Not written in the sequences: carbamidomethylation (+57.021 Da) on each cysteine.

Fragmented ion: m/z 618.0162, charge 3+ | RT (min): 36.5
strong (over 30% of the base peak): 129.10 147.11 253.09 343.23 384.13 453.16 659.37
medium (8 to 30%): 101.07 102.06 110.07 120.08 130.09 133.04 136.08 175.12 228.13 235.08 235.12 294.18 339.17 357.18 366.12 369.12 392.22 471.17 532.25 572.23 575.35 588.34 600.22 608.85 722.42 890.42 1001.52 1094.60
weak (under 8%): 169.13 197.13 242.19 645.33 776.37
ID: LKYPHLVDGAVASSAPVK
P(correct): 0.90
Mods: none
Molecular formula: C85H138N22O24
Calculated mass: 1851.0254 Da
Error: +0.7 ppm
Intensity explained: 43%
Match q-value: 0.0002
Observed mass: 1851.027 Da
Order not shown by the fragments: L1-K2, Y3-V7, D8-A10, S13-A15, P16-V17
Marked peaks: 110.07 -> imm(H), 129.10 -> y1-H2O+, 130.09 -> y1-NH3+, 136.08 -> imm(Y), 147.11 -> y1+, 228.13 -> int. GAV, 242.19 -> b2+, 343.23 -> y3+, 588.34 -> y6+, 659.37 -> y7+, 1001.52 -> y11+, 1094.60 -> b10+

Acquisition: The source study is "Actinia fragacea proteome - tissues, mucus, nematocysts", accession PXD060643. The material is from Actinia fragacea. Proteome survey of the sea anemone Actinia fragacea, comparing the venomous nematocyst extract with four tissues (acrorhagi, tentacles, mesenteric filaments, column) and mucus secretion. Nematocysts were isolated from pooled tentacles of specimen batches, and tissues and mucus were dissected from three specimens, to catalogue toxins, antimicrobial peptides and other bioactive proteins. Recorded for this sample: extract: SDT buffer protein extract, trypsin digest. Proteins were proteolysed with trypsin. Tandem mass spectra were obtained on Q Exactive HF by means of HCD fragmentation.